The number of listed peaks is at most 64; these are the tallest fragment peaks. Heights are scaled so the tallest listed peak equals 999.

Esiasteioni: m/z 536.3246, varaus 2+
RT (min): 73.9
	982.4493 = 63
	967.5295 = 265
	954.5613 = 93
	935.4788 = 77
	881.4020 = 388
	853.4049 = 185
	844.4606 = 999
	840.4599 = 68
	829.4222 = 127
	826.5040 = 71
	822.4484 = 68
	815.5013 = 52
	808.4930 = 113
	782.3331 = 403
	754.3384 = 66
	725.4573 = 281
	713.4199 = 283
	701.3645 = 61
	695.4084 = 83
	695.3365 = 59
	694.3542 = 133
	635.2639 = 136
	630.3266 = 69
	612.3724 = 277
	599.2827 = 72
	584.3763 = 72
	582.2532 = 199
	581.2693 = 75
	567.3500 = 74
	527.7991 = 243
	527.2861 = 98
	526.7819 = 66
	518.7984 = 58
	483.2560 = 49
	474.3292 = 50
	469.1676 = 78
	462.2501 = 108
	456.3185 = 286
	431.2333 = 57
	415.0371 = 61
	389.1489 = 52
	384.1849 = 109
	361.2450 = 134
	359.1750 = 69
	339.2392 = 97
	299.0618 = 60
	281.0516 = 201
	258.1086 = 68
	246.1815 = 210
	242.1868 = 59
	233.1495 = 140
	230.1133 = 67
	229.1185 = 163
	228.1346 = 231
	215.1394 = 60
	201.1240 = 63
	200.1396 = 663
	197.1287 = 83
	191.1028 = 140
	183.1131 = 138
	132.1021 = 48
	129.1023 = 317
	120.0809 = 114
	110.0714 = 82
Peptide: KIQEILTQV [90%]
Calculated mass: 1070.6336 Da
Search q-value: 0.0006
Protein's organism: Homo sapiens
Observed mass: 1070.635 Da
Fragment ions:
725.4573,b6+
612.3724,b5+
228.1346,y2-H2O+
229.1185,y2-NH3+
808.4930,b7-H2O+
954.5613,b8+
584.3763,a5+
826.5040,b7+
242.1868,b2+
Likely co-fragmented peptide: QENNLLKTL (2+, m/z 536.80): y1+ 132.1021, y2+ 233.1495, b2+ 258.1086, y3+ 361.2450, y4+ 474.3292, b5+ 599.2827, y7+ 815.5013, b7+ 840.4599

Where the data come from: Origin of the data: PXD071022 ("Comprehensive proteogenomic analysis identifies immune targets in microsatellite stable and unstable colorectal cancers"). Taxonomy: Homo sapiens. Digestion protocol: none (no protease). The measurements were made on Orbitrap Ascend.